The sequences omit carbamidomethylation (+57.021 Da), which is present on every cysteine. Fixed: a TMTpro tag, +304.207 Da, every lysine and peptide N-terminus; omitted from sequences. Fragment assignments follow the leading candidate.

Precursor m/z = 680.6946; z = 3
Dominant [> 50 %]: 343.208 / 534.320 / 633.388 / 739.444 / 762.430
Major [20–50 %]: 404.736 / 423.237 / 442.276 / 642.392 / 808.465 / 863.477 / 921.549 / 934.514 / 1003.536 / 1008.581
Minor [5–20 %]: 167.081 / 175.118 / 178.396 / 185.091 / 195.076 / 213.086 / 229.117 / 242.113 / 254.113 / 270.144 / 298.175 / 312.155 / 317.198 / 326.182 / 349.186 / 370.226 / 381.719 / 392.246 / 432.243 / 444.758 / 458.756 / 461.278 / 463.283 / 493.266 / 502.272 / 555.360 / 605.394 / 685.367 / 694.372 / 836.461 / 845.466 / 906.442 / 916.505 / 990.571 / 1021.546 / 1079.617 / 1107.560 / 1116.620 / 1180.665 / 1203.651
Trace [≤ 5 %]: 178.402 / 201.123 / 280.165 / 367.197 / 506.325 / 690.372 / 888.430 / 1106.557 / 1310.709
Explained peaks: internal PS-H2O (167.081), y1+ (175.118), internal PS (185.091), internal SL (201.123), internal VE (229.117), internal PSL-H2O (280.165), internal PSL (298.175), y3-NH3+ (326.182), y3+ (343.208), y7++ (370.226), b1+ (392.246), y8-H3PO4++ (404.736), y4+ (442.276), y9-H3PO4++ (461.278), b2+ (463.283), a3+ (506.325), b3+ (534.320), y5+ (555.360), a4+ (605.394), b4+ (633.388), y6+ (642.392), y7+ (739.444), b5+ (762.430), y8-H3PO4+ (808.465), b6-H2O+ (845.466), b6+ (863.477), y8-H2O+ (888.430), y8+ (906.442), b7-H2O+ (916.505), y9-H3PO4+ (921.549), b7+ (934.514), b8-H2O+ (1003.536), y10-H3PO4+ (1008.581), b8+ (1021.546), y11-H3PO4+ (1079.617), y10+ (1106.557), y10+ isotope (1107.560), b9-H2O+ (1116.620), y12-H3PO4+ (1180.665), b10-H3PO4+ (1203.651)
Sequences that fit:
1. SAAVETASLS(+79.97)PSLVPAR (prob. 99%)
PTMs: phosphorylation on S10; Elemental formula: C79[13C]7H148N21[15N]2O31P; Theoretical neutral mass: 2039.0625 Da; Bond coverage: 15 of 16; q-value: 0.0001; Protein: Protein CLEC16A (CLEC16A, Q2KHT3)

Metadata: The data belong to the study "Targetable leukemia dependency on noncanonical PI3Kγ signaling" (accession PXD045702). Organism of origin: Homo sapiens. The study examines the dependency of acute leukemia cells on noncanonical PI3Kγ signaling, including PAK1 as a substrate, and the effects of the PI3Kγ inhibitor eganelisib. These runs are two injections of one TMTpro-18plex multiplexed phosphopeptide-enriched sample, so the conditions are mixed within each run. Sample details: extract: phosphopeptide enrichment (Fe-NTA). Proteolysis: trypsin. Fragmentation: HCD; instrument: Orbitrap Fusion Lumos.